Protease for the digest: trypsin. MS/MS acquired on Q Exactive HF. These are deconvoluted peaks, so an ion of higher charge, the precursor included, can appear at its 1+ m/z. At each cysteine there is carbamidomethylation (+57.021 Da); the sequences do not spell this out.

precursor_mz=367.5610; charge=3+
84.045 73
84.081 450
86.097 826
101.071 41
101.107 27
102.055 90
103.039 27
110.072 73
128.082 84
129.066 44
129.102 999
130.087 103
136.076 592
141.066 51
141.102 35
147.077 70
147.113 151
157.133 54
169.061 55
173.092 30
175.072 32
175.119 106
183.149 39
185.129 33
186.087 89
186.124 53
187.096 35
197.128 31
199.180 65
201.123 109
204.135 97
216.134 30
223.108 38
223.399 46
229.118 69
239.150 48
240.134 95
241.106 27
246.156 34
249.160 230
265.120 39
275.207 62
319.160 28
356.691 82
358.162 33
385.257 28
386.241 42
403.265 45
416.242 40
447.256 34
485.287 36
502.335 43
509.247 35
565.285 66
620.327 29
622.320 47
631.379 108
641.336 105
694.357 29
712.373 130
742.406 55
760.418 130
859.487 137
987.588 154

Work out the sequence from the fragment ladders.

The precursor m/z of 367.5610 at charge 3+ translates to a neutral mass of 1099.661 Da.

With water plus a proton (19.018) as the starting point, the y ladder from the C-terminus reads:
y1 147.113: +128.095 = K
y2 275.207: +128.094 = K
y3 403.265: +128.058 = Q
y4 502.335: +99.070 = V
y5 631.379: +129.044 = E
y6 760.418: +129.039 = E
y7 859.487: +99.069 = V
y8 987.588: +128.101 = K
The last y ion falls 113.08 short of MH+, which corresponds to L/I

Peptide matched to the spectrum: IKVEEVQKK, computed mass 1099.660 Da. These steps cannot tell L from I.

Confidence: 99%
Assigned peaks: 84.045 Imm-E-H2O, 84.081 Imm-K-NH3, 86.097 Imm-L/I, 101.071 Imm-Q, 101.107 Imm-K, 102.055 Imm-E, 129.102 y1-H2O, 130.087 y1-NH3, 147.113 y1, 275.207 y2, 358.162 internal VEE, 385.257 y3-H2O, 386.241 y3-NH3, 403.265 y3, 485.287 y8-H2O++, 502.335 y4, 631.379 y5, 742.406 y6-H2O, 760.418 y6, 859.487 y7, 987.588 y8